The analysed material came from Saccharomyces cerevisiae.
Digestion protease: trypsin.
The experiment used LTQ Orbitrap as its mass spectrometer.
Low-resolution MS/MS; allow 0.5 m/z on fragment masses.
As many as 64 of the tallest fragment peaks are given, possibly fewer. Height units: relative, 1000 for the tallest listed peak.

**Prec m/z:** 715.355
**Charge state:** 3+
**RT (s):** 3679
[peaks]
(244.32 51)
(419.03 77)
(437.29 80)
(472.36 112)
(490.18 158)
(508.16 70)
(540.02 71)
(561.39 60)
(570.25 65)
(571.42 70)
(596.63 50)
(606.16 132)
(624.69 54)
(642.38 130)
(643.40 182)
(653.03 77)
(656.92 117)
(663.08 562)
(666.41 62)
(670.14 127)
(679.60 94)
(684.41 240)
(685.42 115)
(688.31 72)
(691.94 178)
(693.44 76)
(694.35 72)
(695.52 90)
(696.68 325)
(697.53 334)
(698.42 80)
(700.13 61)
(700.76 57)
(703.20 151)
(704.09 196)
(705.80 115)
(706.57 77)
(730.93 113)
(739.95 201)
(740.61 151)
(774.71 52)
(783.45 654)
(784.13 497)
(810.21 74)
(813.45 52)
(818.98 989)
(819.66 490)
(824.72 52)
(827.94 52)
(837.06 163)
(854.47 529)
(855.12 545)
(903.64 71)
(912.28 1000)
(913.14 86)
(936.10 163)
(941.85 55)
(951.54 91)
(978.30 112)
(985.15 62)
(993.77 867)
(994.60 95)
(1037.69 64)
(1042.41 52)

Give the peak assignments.
244.32: y2, 472.36: y4, 684.41: y6, 813.45: y7, 540.02: y9++, 596.63: y10++, 653.03: y11++, 696.68: y12++, 739.95: y13++, 783.45: y14++, 818.98: y15++, 854.47: y16++, 912.28: y17++, 993.77: y18++, 663.08: y18+++, 691.94: y19+++, 437.29: b4, 508.16: b5, 837.06: b16++, 490.18: b5-H2O, 730.93: b14++ or y13-H2O++, 685.42: y6 M+1

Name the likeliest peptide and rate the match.
ASYDAASSSLLHKEPDEVPK
Est. probability: 99%

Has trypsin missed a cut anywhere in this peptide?
Yes, 1; the enzyme did not cut after K13.

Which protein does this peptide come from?
Biotin--protein ligase (BPL1, P48445), residues 326 to 345.

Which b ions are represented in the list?
b4, b5 and b16.